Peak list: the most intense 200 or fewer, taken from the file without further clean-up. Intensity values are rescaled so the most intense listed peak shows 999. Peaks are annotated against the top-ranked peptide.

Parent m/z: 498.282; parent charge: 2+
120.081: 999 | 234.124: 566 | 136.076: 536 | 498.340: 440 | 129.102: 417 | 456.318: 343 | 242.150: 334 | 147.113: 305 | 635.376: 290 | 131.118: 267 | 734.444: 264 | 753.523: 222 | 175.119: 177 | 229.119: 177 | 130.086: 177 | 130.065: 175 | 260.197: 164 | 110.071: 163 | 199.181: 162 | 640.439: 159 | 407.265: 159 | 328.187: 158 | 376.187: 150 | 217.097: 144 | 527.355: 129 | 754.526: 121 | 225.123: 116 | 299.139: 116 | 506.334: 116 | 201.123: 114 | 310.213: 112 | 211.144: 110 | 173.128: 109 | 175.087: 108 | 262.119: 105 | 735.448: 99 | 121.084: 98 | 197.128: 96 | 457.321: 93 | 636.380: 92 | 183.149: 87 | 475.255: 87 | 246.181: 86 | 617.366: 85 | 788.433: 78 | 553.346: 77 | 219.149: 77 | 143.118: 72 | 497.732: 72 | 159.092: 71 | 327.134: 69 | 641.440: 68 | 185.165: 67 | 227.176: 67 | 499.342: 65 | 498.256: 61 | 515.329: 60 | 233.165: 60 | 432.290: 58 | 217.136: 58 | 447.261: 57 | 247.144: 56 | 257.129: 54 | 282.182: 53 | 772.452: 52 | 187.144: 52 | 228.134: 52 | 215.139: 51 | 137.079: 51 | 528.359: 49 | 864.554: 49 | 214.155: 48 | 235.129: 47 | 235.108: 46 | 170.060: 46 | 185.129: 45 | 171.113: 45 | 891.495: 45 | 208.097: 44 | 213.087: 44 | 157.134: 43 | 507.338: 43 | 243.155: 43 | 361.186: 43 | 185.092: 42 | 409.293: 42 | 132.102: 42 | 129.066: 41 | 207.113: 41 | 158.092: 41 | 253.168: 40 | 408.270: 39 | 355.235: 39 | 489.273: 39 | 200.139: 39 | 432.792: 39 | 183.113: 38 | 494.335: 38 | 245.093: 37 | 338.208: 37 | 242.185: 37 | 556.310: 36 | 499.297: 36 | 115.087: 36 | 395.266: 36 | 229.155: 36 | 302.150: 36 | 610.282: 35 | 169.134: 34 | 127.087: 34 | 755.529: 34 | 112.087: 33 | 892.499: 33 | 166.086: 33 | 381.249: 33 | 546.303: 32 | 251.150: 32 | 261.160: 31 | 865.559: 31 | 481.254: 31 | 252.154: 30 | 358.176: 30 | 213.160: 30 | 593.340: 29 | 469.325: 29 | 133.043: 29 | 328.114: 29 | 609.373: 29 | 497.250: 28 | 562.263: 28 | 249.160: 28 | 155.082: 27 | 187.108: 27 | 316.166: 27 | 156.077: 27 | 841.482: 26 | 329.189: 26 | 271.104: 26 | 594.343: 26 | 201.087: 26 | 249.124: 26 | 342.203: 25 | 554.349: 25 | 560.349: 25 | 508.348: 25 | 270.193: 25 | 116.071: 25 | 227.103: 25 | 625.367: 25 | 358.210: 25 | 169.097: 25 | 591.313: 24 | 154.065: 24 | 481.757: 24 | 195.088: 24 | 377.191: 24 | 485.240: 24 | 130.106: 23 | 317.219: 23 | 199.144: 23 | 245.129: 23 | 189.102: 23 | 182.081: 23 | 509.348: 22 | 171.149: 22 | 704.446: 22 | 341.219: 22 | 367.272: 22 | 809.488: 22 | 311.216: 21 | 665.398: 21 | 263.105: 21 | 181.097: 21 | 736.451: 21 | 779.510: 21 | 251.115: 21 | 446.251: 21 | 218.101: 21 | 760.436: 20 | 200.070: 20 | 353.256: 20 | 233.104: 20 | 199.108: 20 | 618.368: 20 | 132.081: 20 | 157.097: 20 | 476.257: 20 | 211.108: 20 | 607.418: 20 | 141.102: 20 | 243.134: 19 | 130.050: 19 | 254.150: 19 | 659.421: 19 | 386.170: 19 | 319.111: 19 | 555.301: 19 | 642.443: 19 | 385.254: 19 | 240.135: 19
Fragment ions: 120.081: immonium F; 121.084: immonium F isotope; 129.102: y1-H2O; 130.086: y1-NH3; 147.113: y1; 234.124: a2; 235.129: a2 isotope; 242.185: y2-H2O; 245.093: b2-NH3; 260.197: y2; 262.119: b2; 328.187: int VEV; 329.189: int VEV isotope; 358.176: int FVE-H2O; 361.186: b3; 376.187: int FVE; 377.191: int FVE isotope; 407.265: y3; 408.270: y3 isotope; 475.255: int FVEV; 476.257: int FVEV isotope; 489.273: prec-H2O^2; 506.334: y4; 507.338: y4 isotope; 617.366: y5-H2O; 618.368: y5-H2O isotope; 635.376: y5; 636.380: y5 isotope; 734.444: y6; 735.448: y6 isotope; 736.451: y6 2nd isotope
Sequence: NFVEVFIK
Reliability: confident, 99%
Mods: none | Elemental formula: C49H74N10O12 | Calculated mass: 994.5488 Da | Bonds covered: 6 of 7 | Order not fixed by the main ion series: N1-F2

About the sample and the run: Protease: trypsin. Instrument: Orbitrap Exploris 480 (fragmentation by HCD).